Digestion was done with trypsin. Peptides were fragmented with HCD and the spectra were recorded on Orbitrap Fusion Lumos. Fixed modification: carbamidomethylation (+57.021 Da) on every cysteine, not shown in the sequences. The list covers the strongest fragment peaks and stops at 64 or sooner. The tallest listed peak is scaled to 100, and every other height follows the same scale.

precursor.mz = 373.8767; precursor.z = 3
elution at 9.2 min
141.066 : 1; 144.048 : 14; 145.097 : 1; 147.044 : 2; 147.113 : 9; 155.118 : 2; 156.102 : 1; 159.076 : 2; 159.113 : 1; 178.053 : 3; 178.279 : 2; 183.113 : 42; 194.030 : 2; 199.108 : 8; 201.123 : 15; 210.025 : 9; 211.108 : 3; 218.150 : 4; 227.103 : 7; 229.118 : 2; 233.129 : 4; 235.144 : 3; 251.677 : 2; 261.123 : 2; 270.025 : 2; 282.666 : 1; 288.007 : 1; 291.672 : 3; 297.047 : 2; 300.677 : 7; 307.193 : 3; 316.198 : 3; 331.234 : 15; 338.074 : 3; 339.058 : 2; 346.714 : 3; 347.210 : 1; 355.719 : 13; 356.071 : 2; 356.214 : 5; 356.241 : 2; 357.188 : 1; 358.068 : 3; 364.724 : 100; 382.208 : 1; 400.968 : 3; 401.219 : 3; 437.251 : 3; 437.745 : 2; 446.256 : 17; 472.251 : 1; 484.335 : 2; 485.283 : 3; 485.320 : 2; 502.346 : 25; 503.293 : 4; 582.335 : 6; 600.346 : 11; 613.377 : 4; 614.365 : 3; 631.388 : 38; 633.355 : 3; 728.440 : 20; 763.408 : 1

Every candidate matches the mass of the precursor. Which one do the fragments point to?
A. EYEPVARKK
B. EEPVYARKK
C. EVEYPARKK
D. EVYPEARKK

The answer is D, EVYPEARKK.

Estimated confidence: 99%
Marked peaks:
ion	m/z
y1	147.11
y4	502.35
y4++	251.68
y5	631.39
y5++	316.20
y6	728.44
y6++	364.72
y7++	446.26
b2	229.12
y4-H2O	484.34
y4-NH3	485.32
y5-H2O	613.38
y5-NH3	614.37
y5-H2O++	307.19
y6-H2O++	355.72
y6-NH3++	356.21
y7-H2O++	437.25
y7-NH3++	437.75
b2-H2O	211.11
a2	201.12
internal-PE-CO	199.11
internal-PE	227.10
internal-YP-CO	233.13
internal-YP	261.12
internal-ARK	356.24
internal-EAR	357.19
internal-EARK	485.28
internal-PEARK	582.34